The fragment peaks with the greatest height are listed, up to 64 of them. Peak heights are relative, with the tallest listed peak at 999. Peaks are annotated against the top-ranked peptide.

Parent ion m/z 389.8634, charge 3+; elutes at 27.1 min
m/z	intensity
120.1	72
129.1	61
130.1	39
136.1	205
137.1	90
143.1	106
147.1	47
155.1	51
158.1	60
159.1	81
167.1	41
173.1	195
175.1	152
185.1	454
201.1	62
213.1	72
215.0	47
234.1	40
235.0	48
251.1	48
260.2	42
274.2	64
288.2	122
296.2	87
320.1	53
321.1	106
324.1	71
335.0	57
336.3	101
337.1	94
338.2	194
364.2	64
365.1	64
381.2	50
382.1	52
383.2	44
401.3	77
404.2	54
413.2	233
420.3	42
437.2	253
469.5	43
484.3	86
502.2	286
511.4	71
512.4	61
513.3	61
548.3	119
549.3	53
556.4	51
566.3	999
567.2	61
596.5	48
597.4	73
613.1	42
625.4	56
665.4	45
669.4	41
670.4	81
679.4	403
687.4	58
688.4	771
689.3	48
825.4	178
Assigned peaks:
m/z 185.1: y1 +R[Label:13C(6)15N(4)]
m/z 401.3: y3 +SE
m/z 502.2: y4 +T
m/z 688.4: y5 +W
m/z 825.4: y6 +H
m/z 413.2: y6(2+)
m/z 513.3: y8(2+) +SL
m/z 143.1: b2 +AA
m/z 296.2: y2-H2O
m/z 484.3: y4-H2O
m/z 670.4: y5-H2O
m/z 159.1: immonium W
m/z 689.3: y5 13C
Best hit: AASLHWTSER[Label:13C(6)15N(4)] (prob. 99%)
PTMs: a heavy SILAC label on R10 | Monoisotopic mass: 1166.5708 Da | Bonds covered: 6 of 9 | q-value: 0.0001 | Source protein: Succinate dehydrogenase [ubiquinone] cytochrome b small subunit, mitochondrial (SDHD, O14521) | Order not shown by the fragments: S3-L4, S8-E9

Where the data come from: The sample under study is from Homo sapiens. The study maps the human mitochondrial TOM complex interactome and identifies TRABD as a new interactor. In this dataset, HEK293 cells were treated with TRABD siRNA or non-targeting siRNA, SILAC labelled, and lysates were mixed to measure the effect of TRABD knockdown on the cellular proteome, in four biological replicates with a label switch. Sample conditions: strain: HEK293 Flp-In T-REx; material: whole cell lysate; medium: SILAC DMEM high glucose with 10% dialyzed FBS; time: 72 h after siRNA transfection; silac mix: TRABD siRNA versus non-targeting siRNA. Digested with trypsin. The peptide ions were fragmented by HCD; the mass spectrometer was Orbitrap Ascend. Fragment masses are of low resolution, good to about 0.5 m/z.